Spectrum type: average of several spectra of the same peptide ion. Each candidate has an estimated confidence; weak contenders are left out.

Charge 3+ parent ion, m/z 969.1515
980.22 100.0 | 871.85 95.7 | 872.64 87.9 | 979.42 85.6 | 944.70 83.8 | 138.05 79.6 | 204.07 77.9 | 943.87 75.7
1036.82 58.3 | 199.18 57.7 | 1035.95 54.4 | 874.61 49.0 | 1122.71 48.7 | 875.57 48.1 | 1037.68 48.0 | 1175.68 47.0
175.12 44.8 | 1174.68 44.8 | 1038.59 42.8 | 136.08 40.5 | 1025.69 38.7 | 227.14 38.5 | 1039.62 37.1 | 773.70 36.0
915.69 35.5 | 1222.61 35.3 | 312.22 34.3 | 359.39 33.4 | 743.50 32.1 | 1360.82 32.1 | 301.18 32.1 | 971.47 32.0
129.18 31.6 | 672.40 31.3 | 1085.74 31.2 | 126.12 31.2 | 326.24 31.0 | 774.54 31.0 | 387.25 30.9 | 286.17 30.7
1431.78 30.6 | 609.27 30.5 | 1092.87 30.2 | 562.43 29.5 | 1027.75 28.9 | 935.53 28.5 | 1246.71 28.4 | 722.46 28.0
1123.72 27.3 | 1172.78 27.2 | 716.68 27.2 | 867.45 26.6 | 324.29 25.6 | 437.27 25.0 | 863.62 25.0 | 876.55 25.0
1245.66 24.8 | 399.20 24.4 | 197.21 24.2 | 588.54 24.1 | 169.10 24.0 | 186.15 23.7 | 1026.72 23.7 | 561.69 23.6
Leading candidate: IIGDYC[Carbamidomethyl]LLAGSPVDAN[Deamidated]AHYTTAIELAR
Estimated probability: 0.99
Calculated monoisotopic mass: 2904.4328 Da; Bond coverage: 17 of 26
Labelled peaks: Imm-Y 136.08, y1 175.12, a2 199.18, b2 227.14, y3 359.39, b4 399.20, b5 562.43, y6 672.40, y13^2 716.68, b6 722.46, b15^2 or y7 773.70, y16^2 871.85, y8 874.61, y17^2 915.69, y18^2 943.87, y19^2 979.42, y20^2 1035.95, y21^2 1092.87, y22^2 1172.78, y10 1174.68, y11 1245.66, y12 1360.82, y13 1431.78

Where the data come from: The biological source of the sample is Zea mays. These are HCD spectra. Fragments were measured at unit resolution, so match them within 0.5 m/z.